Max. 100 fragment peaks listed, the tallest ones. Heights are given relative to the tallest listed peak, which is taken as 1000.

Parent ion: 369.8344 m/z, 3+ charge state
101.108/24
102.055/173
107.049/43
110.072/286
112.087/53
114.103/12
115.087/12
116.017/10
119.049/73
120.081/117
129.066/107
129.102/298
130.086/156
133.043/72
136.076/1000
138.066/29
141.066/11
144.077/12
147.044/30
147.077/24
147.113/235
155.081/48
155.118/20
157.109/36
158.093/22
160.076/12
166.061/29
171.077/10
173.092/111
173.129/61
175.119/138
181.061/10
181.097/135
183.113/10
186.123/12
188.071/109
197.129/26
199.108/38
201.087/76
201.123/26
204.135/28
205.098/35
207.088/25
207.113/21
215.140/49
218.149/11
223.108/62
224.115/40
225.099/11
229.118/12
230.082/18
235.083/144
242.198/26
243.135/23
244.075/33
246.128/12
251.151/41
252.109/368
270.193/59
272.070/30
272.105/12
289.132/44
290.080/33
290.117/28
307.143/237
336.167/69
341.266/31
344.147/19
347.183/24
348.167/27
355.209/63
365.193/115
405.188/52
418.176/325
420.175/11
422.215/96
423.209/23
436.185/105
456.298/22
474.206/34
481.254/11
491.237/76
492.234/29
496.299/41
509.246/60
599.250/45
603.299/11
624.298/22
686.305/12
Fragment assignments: y1 +K = 147.113 | y2 +C[Carbamidomethyl] = 307.143 | y3 +E = 436.185 | y4 +Y = 599.250 | b2 +NH = 252.109 | b3 +L = 365.193 | b4 +G = 422.215 | b5 +S = 509.246 | y1-H2O = 129.102 | y1-NH3 = 130.086 | y2-H2O = 289.132 | y2-NH3 = 290.117 | y3-H2O = 418.176 | b2-NH3 = 235.083 | b3-H2O = 347.183 | b3-NH3 = 348.167 | b4-NH3 = 405.188 | b5-H2O = 491.237 | a2 = 224.115 | a5 = 481.254 | int HL = 251.151 | int EC[Carbamidomethyl]-H2O = 272.070 | int EC[Carbamidomethyl] = 290.080 | imm. K = 101.108 | imm. E = 102.055 | imm. H = 110.072 | imm. C(cam) = 133.043 | imm. Y = 136.076
Interpretation: NHLGSYEC[Carbamidomethyl]K, 99%
PTMs: carbamidomethylation on C8; Error: -0.1 ppm; Intensity explained: 64%; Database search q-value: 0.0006; From protein: Splicing factor 3A subunit 2 (SF3A2, Q15428)

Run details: The sample under study is from Homo sapiens. Protein digestion was performed with trypsin. For these measurements the instrument was Orbitrap Fusion Lumos and fragmentation was done by HCD.